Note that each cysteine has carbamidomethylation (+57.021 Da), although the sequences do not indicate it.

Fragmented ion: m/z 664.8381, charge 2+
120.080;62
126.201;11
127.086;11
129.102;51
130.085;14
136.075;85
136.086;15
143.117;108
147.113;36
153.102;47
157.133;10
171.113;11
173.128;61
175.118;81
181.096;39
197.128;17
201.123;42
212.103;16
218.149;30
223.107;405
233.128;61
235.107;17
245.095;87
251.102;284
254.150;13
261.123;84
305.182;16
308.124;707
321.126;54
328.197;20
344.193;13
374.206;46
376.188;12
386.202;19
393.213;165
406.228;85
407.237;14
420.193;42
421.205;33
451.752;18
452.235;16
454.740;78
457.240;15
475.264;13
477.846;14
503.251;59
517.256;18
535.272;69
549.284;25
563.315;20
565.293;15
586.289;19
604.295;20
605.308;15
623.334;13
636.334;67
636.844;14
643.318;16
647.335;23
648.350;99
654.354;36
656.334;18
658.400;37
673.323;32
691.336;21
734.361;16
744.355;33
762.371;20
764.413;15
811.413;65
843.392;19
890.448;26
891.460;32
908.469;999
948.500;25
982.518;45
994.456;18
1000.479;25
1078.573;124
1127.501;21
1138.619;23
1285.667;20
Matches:
1) SYGIPYIETSAK (secure)
Calculated mass: 1327.6660 Da | Mass error: -3.3 ppm | Intensity explained: 73% | Bond coverage: 10 of 11 | Source protein: GTPase HRas (HRAS, P01112) | Residues: 136-147 | Taxon: Homo sapiens | Observed mass: 1327.662 Da | Order taken from the database: S1-Y2
What each peak is: 147.113 (y1), 218.149 (y2), 305.182 (y3), 406.228 (y4), 535.272 (y5), 648.350 (y6), 811.413 (y7), 908.469 (y8), 454.740 (y8++), 1078.573 (y10), 251.102 (b2), 308.124 (b3), 421.205 (b4), 129.102 (y1-H2O), 130.085 (y1-NH3), 201.123 (y2-NH3), 517.256 (y5-H2O), 890.448 (y8-H2O), 223.107 (a2), 393.213 (a4), 656.334 (parent-NH3++), 143.117 (GI-CO internal), 171.113 (GI internal), 233.128 (PY-CO internal), 261.123 (PY internal), 374.206 (IPY internal), 503.251 (PYIE internal), 604.295 (PYIET internal), 136.075 (imm(Y))

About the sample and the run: Biological source: Homo sapiens. Experimental condition: material: retinal pigment epithelium, organelle-enriched fraction; clinical group: no AMD (Minnesota Grading System stage 1). The enzyme used for digestion was trypsin. The mass spectrometer used for acquisition was Orbitrap Fusion Lumos.